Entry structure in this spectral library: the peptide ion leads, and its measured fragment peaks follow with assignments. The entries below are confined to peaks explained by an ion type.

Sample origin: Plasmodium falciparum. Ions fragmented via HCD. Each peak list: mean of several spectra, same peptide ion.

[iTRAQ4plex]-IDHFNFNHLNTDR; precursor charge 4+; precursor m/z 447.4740
110.0719 100 imm H
145.1099 30 intact tag
158.0934 6 y1-17
175.1202 28 y1
230.2000 4 a1
255.6453 5 b3^2
258.1955 7 b1
273.1217 3 y2-17
329.1801 2 b4^2
373.2236 14 b2
378.1967 3 y6^2
386.2024 12 b5^2
391.1968 4 y3
466.2465 3 int(HLNT)
482.2893 5 a3
488.2141 4 y4-17
505.2409 15 y4
510.2833 8 b3
618.3260 7 y5
Certainty: secure, 99%

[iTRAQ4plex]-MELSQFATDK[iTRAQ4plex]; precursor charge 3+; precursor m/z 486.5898
101.0715 11 imm Q
102.0555 5 imm E
104.0534 5 imm M
145.1086 27 intact tag
276.1516 4 b1
280.6635 2 y4-18^2
291.2168 100 y1
405.1956 15 b2
406.2451 12 y2
490.2865 3 a3
507.2936 18 y3
518.2808 16 b3
560.3233 4 y4-18
578.3317 8 y4
587.2992 12 b4-18
605.3130 6 b4
715.3625 6 b5-18
725.4014 2 y5
733.3730 8 b5
Certainty: secure, 99%

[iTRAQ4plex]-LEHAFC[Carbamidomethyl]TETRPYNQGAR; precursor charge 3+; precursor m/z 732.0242
110.0707 9 imm H
136.0753 4 imm Y
145.1080 15 intact tag
158.0918 5 y1-17
175.1181 7 y1
249.0975 10 int(EH-18)
258.1921 6 b1
267.1079 5 int(EH)
298.1687 5 b4^2
359.2402 5 a2
387.2361 15 b2
431.2345 6 y4
472.7380 4 y8-17^2
496.2998 18 a3
524.2943 36 b3
528.2516 4 y5-17
531.7750 100 y9^2
545.2794 10 y5
595.3325 32 b4
603.2810 9 y15^3
646.8213 11 y11^2
695.3396 7 b10^2
708.3407 7 y6
726.0199 8 precursor-18^3
726.8367 14 y12^2
742.4004 11 b5
788.3747 4 y7-17
800.3690 39 y13^2
805.3948 56 y7
835.8882 56 y14^2
904.4165 54 y15^2
944.4628 4 y8-17
959.9359 6 y16-18^2
960.4318 7 y16-17^2
968.9389 37 y16^2
Certainty: secure, 99%

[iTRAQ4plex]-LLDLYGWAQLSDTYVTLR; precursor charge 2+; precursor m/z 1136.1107
136.0758 13 imm Y
145.1080 16 intact tag
159.0921 3 imm W
175.1189 20 y1
197.1287 3 int(TL-18)
201.1233 5 int(LS)
215.1391 9 int(TL)
229.1189 5 int(LD)
230.1984 8 a1
258.1932 16 b1
288.2041 6 y2
371.2791 6 b2
389.2516 7 y3
486.3055 100 b3
571.3948 8 a4
599.3896 39 b4
651.3832 5 y5
734.4578 7 a5
752.4316 55 y6
762.4548 12 b5
819.4750 24 b6
867.4579 15 y7
954.4894 9 y8
977.5595 8 a7
1005.5554 6 b7
1067.5723 3 y9
1068.5828 3 y9 13C
1076.5897 7 b8
1195.6331 9 y10
1266.6687 15 y11
1452.7423 3 y12
1453.7490 3 y12 13C
1509.7676 9 y13
Certainty: secure, 99%

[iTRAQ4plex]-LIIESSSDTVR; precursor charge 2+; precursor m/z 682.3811
145.1081 69 intact tag
158.0928 12 y1-17
173.1288 6 int(TV-28)
175.1194 70 y1
183.1134 4 int(TV-18)
199.1812 6 int(II-28)
201.1240 11 int(TV)
215.1396 11 int(IE-28)
227.1762 5 int(II)
230.1988 30 a1
243.1344 5 int(IE)
257.1617 6 y2-17
258.1942 72 b1
274.1886 6 y2
343.2838 9 a2
371.2790 68 b2
375.2362 55 y3
456.3689 9 a3
484.3635 24 b3
490.2640 4 y4
577.2984 7 y5
613.4064 18 b4
664.3268 16 y6
673.3787 11 precursor-18^2
700.4398 5 b5
733.3512 3 y7-18
751.3603 60 y7
862.3918 15 y8-18
880.4033 74 y8
975.4787 4 y9-18
989.5317 8 b8
993.4880 100 y9
1088.5669 4 y10-18
1106.5721 77 y10
Certainty: secure, 99%